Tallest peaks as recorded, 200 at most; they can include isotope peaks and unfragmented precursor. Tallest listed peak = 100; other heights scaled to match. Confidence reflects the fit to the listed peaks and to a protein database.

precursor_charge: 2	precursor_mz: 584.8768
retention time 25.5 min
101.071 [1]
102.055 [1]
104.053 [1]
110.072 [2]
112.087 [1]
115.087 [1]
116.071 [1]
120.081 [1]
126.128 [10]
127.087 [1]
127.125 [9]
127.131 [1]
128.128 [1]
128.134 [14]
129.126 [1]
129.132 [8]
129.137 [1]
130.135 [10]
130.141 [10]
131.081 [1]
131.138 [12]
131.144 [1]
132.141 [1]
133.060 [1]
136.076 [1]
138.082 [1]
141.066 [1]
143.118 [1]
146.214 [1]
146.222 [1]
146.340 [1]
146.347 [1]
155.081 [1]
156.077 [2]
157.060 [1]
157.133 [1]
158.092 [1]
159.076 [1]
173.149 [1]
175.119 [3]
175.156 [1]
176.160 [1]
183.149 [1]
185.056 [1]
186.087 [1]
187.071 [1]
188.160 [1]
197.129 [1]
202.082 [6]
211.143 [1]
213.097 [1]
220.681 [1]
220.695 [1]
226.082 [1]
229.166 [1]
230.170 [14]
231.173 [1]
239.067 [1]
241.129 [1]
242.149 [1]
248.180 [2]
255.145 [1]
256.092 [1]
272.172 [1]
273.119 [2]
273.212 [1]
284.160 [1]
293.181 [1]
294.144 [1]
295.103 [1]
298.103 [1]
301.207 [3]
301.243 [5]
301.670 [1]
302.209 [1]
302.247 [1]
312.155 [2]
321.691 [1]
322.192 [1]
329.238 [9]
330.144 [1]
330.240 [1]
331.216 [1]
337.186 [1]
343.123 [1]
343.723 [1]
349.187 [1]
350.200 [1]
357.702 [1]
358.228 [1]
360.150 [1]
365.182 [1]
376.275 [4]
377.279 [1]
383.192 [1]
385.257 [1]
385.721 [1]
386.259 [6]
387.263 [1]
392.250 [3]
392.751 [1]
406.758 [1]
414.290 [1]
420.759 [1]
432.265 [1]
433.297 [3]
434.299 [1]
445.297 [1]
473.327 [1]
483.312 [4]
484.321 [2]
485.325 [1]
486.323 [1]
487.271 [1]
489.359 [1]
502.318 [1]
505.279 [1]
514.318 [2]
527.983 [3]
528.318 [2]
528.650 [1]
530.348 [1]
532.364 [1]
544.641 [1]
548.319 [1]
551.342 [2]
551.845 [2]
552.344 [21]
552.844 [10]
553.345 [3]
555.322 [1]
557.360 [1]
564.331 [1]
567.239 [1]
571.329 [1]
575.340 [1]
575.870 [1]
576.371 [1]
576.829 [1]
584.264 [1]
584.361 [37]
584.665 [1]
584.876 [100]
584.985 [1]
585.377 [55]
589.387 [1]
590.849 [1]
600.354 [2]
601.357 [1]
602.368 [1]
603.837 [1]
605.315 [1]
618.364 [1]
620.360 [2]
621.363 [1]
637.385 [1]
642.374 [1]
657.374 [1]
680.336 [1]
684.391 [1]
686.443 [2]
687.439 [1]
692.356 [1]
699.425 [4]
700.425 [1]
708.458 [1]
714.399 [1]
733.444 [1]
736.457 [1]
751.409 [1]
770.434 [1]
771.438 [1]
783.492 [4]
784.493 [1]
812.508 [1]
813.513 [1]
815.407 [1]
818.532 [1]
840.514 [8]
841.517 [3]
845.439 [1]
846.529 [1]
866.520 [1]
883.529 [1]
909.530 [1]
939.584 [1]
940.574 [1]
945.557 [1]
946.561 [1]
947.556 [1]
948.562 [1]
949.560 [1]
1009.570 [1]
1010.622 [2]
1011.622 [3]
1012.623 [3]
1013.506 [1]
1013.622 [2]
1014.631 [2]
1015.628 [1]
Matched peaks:
  376.275 y1 +K(+229.16)
  433.297 y2 +G
  532.364 y3 +V
  589.387 y4 +G
  686.443 y5 +P
  343.723 y5++
  783.492 y6 +P
  392.250 y6++
  840.514 y7 +G
  420.759 y7++
  329.238 b1 +(+229.16)-V
  386.259 b2 +G
  483.312 b3 +P
  637.385 b5 +PG
  736.457 b6 +V
  301.243 a1
  708.458 a6
  575.870 precursor-H2O++
  584.876 precursor++
  230.170 tag ion
  126.128 reporter
  127.125 reporter
  127.131 reporter
  128.128 reporter
  128.134 reporter
  129.126 reporter
  129.132 reporter
  129.137 reporter
  130.135 reporter
  130.141 reporter
  131.138 reporter
  131.144 reporter
  132.141 reporter M+1
  231.173 tag ion M+1
  302.247 a1 M+1
  330.240 b1 M+1
  377.279 y1 M+1
  387.263 b2 M+1
  392.751 y6++ M+1
  434.299 y2 M+1
  576.371 precursor-H2O++ M+1
  585.377 precursor++ M+1
  784.493 y6 M+1
  841.517 y7 M+1
Candidates, best first:
1. (+229.16)-VGPPGVGK(+229.16)	98%
Elemental formula: C48[13C]8H95N11[15N]2O13
Calculated mass: 1167.7381 Da
Mass error: +0.8 ppm
Cleavages seen: 7 of 7
From protein: Lon protease (lon, A0ABX6NC79)
Residues: 367-374
Measured neutral mass: 1167.739 Da
Stretches of unproven order: none

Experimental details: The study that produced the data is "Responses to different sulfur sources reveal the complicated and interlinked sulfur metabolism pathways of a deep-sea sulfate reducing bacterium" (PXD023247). Species sampled: Oceanidesulfovibrio marinus. Cleaved with trypsin. Setup: Q Exactive Plus, HCD.